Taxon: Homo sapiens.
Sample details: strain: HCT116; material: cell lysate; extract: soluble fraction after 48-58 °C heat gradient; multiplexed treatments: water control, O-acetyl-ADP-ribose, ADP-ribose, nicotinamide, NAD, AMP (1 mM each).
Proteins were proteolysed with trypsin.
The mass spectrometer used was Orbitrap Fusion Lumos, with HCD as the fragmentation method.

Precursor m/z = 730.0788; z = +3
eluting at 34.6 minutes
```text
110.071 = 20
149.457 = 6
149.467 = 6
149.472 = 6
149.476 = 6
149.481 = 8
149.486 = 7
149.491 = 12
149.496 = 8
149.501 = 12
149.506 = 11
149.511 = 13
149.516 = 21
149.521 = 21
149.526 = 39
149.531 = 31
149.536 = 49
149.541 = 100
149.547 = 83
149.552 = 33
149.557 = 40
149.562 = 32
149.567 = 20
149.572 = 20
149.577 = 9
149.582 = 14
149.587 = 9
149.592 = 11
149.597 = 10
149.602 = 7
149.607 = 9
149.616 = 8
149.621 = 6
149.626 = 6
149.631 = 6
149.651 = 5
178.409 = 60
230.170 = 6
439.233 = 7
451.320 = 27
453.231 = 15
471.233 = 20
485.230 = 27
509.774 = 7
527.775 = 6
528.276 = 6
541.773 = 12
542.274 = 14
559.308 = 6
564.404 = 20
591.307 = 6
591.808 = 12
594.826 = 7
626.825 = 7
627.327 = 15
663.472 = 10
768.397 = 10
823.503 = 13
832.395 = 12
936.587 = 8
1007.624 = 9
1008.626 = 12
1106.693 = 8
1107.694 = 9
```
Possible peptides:
* [TMTpro]-EM[Oxidation]GGHHIVALC[Carbamidomethyl]VLK[TMTpro], probability 0.99
Mods: a TMTpro tag on the N-terminus, oxidation on M2, carbamidomethylation on C11 and a TMTpro tag on K14
Share of listed intensity explained: 20%
Cleavages seen: 9 of 13
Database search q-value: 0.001
Organism: Homo sapiens
Measured neutral mass: 2187.215 Da
Annotated peaks: 485.230 [b6(2+)]; 451.320 [y1]; 564.404 [y2]; 110.071 [H immonium]; 542.274 [b7(2+) 13C]; 823.503 [y4]; 541.773 [b7(2+)]; 832.395 [b5]; 768.397 [b5-64]; 663.472 [y3]; 1107.694 [y7 13C]; 1007.624 [y6]; 1106.693 [y7]; 936.587 [y5]; 626.825 [b9(2+)]; 591.307 [b8(2+)]